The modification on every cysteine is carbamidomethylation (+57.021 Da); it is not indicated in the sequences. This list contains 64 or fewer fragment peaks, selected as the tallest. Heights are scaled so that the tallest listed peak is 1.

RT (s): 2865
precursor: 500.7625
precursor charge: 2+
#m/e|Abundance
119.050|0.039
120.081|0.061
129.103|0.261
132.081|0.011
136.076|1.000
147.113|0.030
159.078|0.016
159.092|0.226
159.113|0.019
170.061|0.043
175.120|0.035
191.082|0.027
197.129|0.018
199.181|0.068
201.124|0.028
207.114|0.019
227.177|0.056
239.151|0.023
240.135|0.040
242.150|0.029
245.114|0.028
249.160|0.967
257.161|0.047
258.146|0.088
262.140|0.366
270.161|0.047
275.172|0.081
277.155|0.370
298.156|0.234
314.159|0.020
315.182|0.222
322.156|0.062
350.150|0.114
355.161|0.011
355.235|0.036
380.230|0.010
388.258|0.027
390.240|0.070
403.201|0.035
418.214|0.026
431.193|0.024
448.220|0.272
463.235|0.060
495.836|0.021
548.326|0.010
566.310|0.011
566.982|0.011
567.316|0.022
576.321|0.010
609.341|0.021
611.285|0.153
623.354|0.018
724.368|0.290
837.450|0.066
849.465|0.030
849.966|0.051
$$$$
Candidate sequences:
#1 YLLYWKD [almost certain]
PTMs: none
Elemental formula: C51H69N9O12
Precursor mass error: +3.9 ppm
Matched intensity: 74%
Species: Homo sapiens
Observed mass: 999.510 Da
Ion assignments: imm. Y 136.076; imm. W 159.092; int LL-28 199.181; int LL 227.177; y2-17 245.114; a2 249.160; y2 262.140; b2 277.155; int WK 315.182; int YW-28 322.156; int YW 350.150; b3 390.240; y3-17 431.193; y3 448.220; int LYW 463.235; int LLYW 576.321; y4 611.285; y5 724.368; y6 837.450; b6-18 849.465

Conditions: The sample derives from Homo sapiens. Fragmentation | HCD.